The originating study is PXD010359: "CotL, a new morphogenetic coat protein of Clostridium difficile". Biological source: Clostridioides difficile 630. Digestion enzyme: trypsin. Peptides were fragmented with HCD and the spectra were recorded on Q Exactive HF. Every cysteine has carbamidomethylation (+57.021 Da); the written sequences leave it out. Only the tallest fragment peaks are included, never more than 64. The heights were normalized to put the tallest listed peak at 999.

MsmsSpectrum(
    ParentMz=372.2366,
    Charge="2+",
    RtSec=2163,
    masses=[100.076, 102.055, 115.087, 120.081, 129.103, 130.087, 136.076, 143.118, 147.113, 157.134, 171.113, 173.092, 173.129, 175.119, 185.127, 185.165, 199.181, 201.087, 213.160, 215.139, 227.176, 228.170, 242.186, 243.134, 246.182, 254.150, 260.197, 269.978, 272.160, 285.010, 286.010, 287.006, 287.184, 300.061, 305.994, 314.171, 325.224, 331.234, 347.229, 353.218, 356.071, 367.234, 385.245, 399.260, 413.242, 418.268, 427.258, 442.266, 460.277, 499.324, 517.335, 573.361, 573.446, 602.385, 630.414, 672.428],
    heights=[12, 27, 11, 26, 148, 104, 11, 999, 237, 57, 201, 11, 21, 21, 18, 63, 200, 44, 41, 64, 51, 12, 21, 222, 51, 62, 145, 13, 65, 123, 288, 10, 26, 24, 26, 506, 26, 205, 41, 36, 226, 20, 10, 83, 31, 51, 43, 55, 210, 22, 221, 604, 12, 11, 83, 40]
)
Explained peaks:
147.113,y1
260.197,y2
331.234,y3
460.277,y4
573.361,y5
287.184,y5 2+
672.428,y6
171.113,b2
413.242,b4
129.103,y1-H2O
130.087,y1-NH3
242.186,y2-H2O
442.266,y4-H2O
143.118,a2
385.245,a4
157.134,int AI-CO
173.092,int EA-CO
185.127,int AI
185.165,int VI-CO
201.087,int EA
213.160,int VI
215.139,int IE-CO
243.134,int IE
314.171,int IEA
427.258,int IEAI
102.055,immonium E
Interpretation: AVIEAIK
Confidence in the match: 98%
Chemical formula: C34H62N8O10 | Calculated monoisotopic mass: 742.4589 Da | Precursor mass error: -0.3 ppm | Intensity explained: 69% | Bond coverage: 6 of 6 | Measured neutral mass: 742.459 Da | Order taken from the database: none